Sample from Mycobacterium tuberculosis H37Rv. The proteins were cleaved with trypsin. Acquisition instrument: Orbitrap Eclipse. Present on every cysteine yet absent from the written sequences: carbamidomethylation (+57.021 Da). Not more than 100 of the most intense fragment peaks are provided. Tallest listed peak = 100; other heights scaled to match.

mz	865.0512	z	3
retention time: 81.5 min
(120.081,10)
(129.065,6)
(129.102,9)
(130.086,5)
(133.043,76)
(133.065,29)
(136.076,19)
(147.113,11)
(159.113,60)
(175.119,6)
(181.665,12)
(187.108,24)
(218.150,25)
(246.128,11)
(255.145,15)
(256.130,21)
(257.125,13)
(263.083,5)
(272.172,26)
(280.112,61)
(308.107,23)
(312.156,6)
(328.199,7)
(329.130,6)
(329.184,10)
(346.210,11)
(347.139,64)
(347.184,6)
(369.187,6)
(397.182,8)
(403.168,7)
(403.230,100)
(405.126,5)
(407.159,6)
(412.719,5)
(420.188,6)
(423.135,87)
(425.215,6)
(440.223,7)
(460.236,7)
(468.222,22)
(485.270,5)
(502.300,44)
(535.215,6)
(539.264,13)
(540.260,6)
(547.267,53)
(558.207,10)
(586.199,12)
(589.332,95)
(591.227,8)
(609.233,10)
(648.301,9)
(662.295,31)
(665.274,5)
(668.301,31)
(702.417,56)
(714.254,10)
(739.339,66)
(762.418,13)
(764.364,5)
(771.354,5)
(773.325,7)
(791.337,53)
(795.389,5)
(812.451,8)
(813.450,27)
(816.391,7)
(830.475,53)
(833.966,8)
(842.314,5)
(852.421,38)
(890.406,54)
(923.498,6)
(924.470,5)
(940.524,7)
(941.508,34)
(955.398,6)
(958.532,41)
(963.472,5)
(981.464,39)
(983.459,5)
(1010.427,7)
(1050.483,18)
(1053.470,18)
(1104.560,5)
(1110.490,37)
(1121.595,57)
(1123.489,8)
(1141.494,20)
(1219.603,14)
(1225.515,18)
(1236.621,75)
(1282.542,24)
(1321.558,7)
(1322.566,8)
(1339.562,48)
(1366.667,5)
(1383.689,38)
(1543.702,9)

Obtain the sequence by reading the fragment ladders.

For the precursor at m/z 865.0512 in charge state 3+, the neutral mass is 2592.132 Da.

y series, reading in from the C-terminus, initial value water plus a proton (19.018):
y1 175.119: +156.101 = R
y2 272.172: +97.053 = P
y4 460.236: +188.064 = a mass that would fit G + M, or S + T
y5 547.267: +87.031 = S
y6 662.295: +115.028 = D
y7 791.337: +129.042 = E
y8 890.406: +99.069 = V
y9 1053.470: +163.064 = Y
y10 1110.490: +57.020 = G
y11 1225.515: +115.025 = a mass that would fit D
y12 1282.542: +57.027 = G
y13 1339.562: +57.020 = G
From the last y ion up to MH+: 1253.58 = an open gap

From the N-terminus, the b series, with one proton (1.007) as its origin:
b 397.182: +396.175 = an open gap
b 468.222: +71.040 = A
b 539.264: +71.042 = A
b 668.301: +129.037 = E
b 739.339: +71.038 = A
b 852.421: +113.082 = L/I
b 981.464: +129.043 = E
b 1141.494: +160.030 = C(+57.02)

Given the precursor mass, the b ion at 1141.494 and the y ion at 1339.562 break bonds that are 113.09 apart: L/I

The steps fix [396.175]AAEALECLGG[115.025]GYVEDS[188.064]PR, where a mass stands for residues that they leave open. Mass does not tell L from I, so L stands for either.

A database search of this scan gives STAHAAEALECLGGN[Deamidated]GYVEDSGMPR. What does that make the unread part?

The gap of 396.175 is STAH, calculated 396.176.
The gap of 115.025 is N[Deamidated], calculated 115.027.
The gap of 188.064 is GM, calculated 188.062.
Peptide mass: 2592.122 Da (calculated).

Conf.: near certain, 99%
Explained peaks:
y1 +R 175.119
y2 +P 272.172
y4 +GM 460.236
y5 +S 547.267
y6 +D 662.295
y7 +E 791.337
y8 +V 890.406
y9 +Y 1053.470
y10 +G 1110.490
y11 +N[Deamidated] 1225.515
y12 +G 1282.542
y13 +G 1339.562
b4 397.182
b5 +A 468.222
b6 +A 539.264
b7 +E 668.301
b8 +A 739.339
b9 +L 852.421
b10 +E 981.464
b11 +C 1141.494
y2-NH3 255.145
y7-H2O 773.325
y13-H2O 1321.558
b11-H2O 1123.489
a4 369.187
a5 440.223
internal LEC 403.168
imm. C(cam) 133.043
imm. Y 136.076
y13-H2O 13C 1322.566